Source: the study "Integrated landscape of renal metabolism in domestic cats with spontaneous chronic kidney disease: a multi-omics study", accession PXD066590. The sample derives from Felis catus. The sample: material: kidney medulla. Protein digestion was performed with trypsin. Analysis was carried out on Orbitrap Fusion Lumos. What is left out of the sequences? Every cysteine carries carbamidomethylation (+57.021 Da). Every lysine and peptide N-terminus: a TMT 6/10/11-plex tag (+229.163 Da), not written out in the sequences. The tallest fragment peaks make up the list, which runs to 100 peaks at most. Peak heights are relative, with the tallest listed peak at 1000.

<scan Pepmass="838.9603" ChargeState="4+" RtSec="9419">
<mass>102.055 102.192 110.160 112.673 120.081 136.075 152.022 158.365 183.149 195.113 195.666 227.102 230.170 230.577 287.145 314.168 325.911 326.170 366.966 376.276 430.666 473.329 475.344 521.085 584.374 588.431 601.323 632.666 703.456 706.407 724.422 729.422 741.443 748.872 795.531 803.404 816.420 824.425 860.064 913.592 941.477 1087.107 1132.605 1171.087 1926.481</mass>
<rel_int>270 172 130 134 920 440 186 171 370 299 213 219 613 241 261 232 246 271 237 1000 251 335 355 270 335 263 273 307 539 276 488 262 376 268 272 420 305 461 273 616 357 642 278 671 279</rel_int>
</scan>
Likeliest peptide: FYALCGFGGVLSCGLTHTAVVPLDLVK
Confidence in the match: fairly high
Mods: only the fixed ones
Molecular formula: C149[13C]8H248N34[15N]2O40S2
Calculated mass: 3351.8129 Da
Share of listed intensity explained: 43%
Bond coverage: 8 of 26
Protein: Solute carrier family 25 member 3 (SLC25A3, A0ABI7Z9Q1)
Location: 63-89
Taxon: Felis catus
Residues whose order the peaks leave open: F1-L4, C5-G6, F7-V20, P22-L23
Fragment annotation: 376.276 (y1); 120.081 (immonium F); 1171.087 (b20²⁺); 913.592 (y6); 230.170 (tag ion); 703.456 (y4); 724.422 (b4); 136.075 (immonium Y); 941.477 (b6); 475.344 (y2); 706.407 (b4-H2O); 326.170 (int(PLD)); 588.431 (y3)